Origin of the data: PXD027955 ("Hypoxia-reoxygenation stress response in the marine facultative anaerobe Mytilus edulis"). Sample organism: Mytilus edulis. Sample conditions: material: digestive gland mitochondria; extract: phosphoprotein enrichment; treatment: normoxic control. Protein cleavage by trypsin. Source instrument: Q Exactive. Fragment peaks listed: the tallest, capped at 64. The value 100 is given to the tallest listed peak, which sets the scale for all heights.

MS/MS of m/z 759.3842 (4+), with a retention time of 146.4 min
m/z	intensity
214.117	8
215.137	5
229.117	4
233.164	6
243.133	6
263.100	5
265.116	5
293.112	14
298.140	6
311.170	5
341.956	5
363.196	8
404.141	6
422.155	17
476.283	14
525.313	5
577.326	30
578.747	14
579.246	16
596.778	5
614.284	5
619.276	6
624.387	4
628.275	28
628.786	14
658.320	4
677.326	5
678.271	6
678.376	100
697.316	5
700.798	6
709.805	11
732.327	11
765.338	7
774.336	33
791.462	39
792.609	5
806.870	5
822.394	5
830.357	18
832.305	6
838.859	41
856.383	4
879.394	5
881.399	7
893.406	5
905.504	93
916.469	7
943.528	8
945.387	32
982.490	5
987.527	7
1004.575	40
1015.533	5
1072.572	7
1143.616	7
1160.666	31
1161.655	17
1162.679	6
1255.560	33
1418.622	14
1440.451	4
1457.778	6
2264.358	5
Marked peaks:
363.196  y3
476.283  y4
577.326  y5
678.376  y6
791.462  y7
905.504  y8
1004.575  y9
1160.666  y11
832.305  b7
945.387  b8
578.747  b10²⁺
1255.560  b11
628.275  b11²⁺
1418.622  b12
709.805  b12²⁺
774.336  b13²⁺
838.859  b14²⁺
987.527  y9-NH3
1143.616  y11-NH3
881.399  b8-CH4SO
619.276  b11-H2O²⁺
700.798  b12-H2O²⁺
765.338  b13-H2O²⁺
830.357  b14-NH3²⁺
879.394  b15-H2O²⁺
214.117  int NV
215.137  int IT
229.117  int EV
265.116  int YE-CO
293.112  int YE
311.170  int PNV
404.141  int YEE-H2O
422.155  int YEE
579.246  b10²⁺ isotope
Peptide call: M[Oxidation]TDTETHIPNVYEEVVGVVNITTLTSR
Confidence in the match: 99%
Molecular formula: C130H212N34O47S
Mass error: +3.7 ppm
Bond coverage: 15 of 26
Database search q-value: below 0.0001
Stretches of unproven order: M1-H7, P9-N10, G17-V18, T25-R27